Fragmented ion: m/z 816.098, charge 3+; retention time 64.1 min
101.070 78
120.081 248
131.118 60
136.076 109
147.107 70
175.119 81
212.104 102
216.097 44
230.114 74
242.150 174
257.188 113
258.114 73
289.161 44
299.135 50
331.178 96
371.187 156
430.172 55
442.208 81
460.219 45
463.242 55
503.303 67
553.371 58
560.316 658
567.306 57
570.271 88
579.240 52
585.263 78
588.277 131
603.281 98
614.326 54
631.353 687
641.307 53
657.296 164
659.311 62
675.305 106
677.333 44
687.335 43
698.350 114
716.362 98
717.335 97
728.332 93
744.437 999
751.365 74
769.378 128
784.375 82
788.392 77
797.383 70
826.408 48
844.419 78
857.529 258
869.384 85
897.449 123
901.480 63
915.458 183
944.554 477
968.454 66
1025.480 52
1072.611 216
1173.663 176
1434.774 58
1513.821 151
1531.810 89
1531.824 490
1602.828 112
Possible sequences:
- LQEMTIQAPGGFTQSIIAGTLNR, near certain
Share of listed intensity explained: 70%
Bond coverage: 16 of 22
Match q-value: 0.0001
Neutral mass: 2445.272 Da
Fragment assignments:
101.070 78 Imm-Q
120.081 248 Imm-F
131.118 60 ?
136.076 109 ?
147.107 70 ?
175.119 81 y1
212.104 102 internal-PGG
216.097 44 internal-QS
230.114 74 internal-TQ
242.150 174 b2
257.188 113 ?
258.114 73 ?
289.161 44 y2
299.135 50 ?
331.178 96 ?
371.187 156 b3
430.172 55 ?
442.208 81 ?
460.219 45 internal-PGGFT
463.242 55 ?
503.303 67 ?
553.371 58 ?
560.316 658 y5
567.306 57 ?
570.271 88 ?
579.240 52 ?
585.263 78 b5-H2O
588.277 131 internal-PGGFTQ
603.281 98 b5
614.326 54 y6-NH3
631.353 687 y6
641.307 53 ?
657.296 164 ?
659.311 62 ?
675.305 106 ?
677.333 44 ?
687.335 43 ?
698.350 114 b6-H2O
716.362 98 b6
717.335 97 ?
728.332 93 ?
744.437 999 y7
751.365 74 ?
769.378 128 ?
784.375 82 ?
788.392 77 ?
797.383 70 ?
826.408 48 b7-H2O
844.419 78 b7
857.529 258 y8
869.384 85 ?
897.449 123 b8-H2O
901.480 63 ?
915.458 183 b8
944.554 477 y9
968.454 66 ?
1025.480 52 ?
1072.611 216 y10
1173.663 176 y11
1434.774 58 y14
1513.821 151 y15-H2O
1531.810 89 ?
1531.824 490 y15
1602.828 112 ?

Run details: enzyme=trypsin.